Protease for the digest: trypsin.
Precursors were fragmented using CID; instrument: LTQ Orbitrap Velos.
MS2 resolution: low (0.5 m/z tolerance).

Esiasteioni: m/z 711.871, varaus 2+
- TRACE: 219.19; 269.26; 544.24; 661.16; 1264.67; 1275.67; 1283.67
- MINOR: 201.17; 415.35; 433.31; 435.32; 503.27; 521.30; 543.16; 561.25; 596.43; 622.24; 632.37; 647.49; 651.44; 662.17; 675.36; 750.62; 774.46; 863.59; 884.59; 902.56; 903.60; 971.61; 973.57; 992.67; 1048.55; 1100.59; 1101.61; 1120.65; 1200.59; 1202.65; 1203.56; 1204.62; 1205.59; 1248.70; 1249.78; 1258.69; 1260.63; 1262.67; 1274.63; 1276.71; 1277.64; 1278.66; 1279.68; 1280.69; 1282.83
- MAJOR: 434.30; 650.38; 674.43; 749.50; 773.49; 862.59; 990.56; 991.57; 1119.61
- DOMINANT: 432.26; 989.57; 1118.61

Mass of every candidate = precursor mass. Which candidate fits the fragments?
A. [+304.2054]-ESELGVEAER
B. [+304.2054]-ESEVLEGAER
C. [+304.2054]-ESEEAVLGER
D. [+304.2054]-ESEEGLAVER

B, [+304.2054]-ESEVLEGAER. Matched b and y ions per candidate: 9 for A, 15 for B, 8 for C and 8 for D.

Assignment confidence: 0.99
Peak identities:
| m/z | ion |
|---|---|
| 432.26 | y4 |
| 433.31 | y4 iso1 |
| 434.30 | b1 |
| 435.32 | b1 iso1 |
| 503.27 | b2-H2O |
| 521.30 | b2 |
| 561.25 | y5 |
| 622.24 | a3 |
| 632.37 | b3-H2O |
| 650.38 | b3 |
| 651.44 | b3 iso1 |
| 674.43 | y6 |
| 675.36 | y6 iso1 |
| 749.50 | b4 |
| 750.62 | b4 iso1 |
| 773.49 | y7 |
| 774.46 | y7 iso1 |
| 862.59 | b5 |
| 863.59 | b5 iso1 |
| 884.59 | y8-H2O |
| 902.56 | y8 |
| 903.60 | y8 iso1 |
| 971.61 | y9-H2O |
| 973.57 | b6-H2O |
| 989.57 | y9 |
| 990.56 | y9 iso1 |
| 991.57 | b6 |
| 992.67 | b6 iso1 |
| 1048.55 | b7 |
| 1248.70 | b9 |
| 1249.78 | b9 iso1 |